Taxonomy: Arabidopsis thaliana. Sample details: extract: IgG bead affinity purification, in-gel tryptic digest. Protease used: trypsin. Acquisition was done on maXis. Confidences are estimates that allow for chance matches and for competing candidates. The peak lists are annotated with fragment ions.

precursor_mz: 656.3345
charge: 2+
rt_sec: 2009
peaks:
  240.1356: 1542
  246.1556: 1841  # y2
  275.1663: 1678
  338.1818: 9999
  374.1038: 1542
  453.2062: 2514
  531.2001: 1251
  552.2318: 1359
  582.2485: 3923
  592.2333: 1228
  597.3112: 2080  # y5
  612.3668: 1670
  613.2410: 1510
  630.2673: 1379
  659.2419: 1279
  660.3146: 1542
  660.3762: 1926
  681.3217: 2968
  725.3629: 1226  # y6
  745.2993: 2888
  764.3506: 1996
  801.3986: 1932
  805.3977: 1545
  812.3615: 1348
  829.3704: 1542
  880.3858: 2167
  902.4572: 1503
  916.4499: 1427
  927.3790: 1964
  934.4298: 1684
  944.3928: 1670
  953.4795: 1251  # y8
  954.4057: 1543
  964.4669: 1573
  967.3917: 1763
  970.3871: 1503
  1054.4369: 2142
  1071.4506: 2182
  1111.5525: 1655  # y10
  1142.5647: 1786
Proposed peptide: SLSADIQHVDAR
How sure: 0.85
Calculated mass: 1310.6579 Da; Share of listed intensity explained: 10%; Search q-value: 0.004; Measured neutral mass: 1310.654 Da; Specificity: one end was not made by the enzyme